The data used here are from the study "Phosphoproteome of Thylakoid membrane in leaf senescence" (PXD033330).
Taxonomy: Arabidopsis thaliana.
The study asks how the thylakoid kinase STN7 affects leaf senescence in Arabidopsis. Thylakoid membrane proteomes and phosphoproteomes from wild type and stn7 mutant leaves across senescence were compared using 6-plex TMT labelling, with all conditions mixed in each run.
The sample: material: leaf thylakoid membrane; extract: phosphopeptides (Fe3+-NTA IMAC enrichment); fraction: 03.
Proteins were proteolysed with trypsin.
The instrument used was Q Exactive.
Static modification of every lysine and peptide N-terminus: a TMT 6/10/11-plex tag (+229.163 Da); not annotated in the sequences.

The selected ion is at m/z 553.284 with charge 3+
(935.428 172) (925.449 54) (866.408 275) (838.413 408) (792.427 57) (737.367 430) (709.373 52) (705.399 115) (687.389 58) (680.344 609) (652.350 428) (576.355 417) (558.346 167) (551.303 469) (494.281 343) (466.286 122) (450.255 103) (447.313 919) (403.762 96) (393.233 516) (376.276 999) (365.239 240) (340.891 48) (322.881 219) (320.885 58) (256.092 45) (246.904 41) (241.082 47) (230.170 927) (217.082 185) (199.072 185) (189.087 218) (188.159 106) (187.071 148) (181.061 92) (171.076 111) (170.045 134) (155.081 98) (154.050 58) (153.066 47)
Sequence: YTGEGESEEAK
Match confidence: very strong, 99%
PTMs: only the fixed ones
Elemental formula: C65[13C]8H114N14[15N]2O27
Matched intensity: 86%
Cleavages seen: 10 of 10
Neutral mass: 1656.830 Da
Order not fixed by the main ion series: none
Interpreted peaks:
y1: 376.276
y2: 447.313
y3: 576.355
y4: 705.399
y5: 792.427
b1: 393.233
b2: 494.281
b3: 551.303
b4: 680.344
b5: 737.367
b6: 866.408
y3-H2O: 558.346
y4-H2O: 687.389
b7-H2O: 935.428
a1: 365.239
a2: 466.286
a4: 652.350
a5: 709.373
a6: 838.413
int(GE): 187.071
int(ES-CO): 189.087
int(ES-H2O): 199.072
int(ES): 217.082
cleaved tag: 230.170